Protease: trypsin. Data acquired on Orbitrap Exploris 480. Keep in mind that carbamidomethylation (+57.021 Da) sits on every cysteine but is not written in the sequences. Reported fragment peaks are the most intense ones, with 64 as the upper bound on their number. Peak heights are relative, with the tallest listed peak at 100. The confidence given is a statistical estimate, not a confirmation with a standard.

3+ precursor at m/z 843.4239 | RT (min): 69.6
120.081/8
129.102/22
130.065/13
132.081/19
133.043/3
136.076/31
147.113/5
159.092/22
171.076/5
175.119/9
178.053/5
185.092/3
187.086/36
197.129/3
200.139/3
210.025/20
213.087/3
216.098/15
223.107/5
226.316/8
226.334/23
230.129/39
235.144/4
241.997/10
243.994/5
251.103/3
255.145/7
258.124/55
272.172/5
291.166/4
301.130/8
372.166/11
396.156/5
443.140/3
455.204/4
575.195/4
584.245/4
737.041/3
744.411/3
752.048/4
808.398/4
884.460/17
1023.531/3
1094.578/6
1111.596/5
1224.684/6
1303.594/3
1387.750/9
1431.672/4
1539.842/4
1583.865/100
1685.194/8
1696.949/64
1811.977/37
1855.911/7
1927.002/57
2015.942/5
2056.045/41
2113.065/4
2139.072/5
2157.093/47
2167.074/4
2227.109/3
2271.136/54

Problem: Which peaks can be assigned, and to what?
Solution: 1583.865: y15, 1696.949: y16, 1927.002: y18, 258.124: b2, 2271.136: y21, 2157.093: y20, 2056.045: y19, 230.129: a2, 1811.977: y17, 136.076: immonium Y, 159.092: immonium W, 884.460: y9, 216.098: internal NT, 372.166: b3, 1387.750: y13, 175.119: y1, 301.130: internal WN, 255.145: y2-NH3, 1224.684: y12, 1094.578: y11-NH3, 1111.596: y11, 272.172: y2, 2139.072: y20-H2O, 455.204: b4-H2O, 584.245: b5-H2O, 1023.531: y10-NH3, 197.129: internal PV

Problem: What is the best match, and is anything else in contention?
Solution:
- AWNTEDDLPVYLARPGSAAQTPR	firm
Likely interfering peptide: YSYVCPDLVKEFNKYDTDGSK (3+, m/z 843.40): 147.113: y1, 251.103: b2, 291.166: y3, 1431.672: y12, 1855.911: y16, 2015.942: y17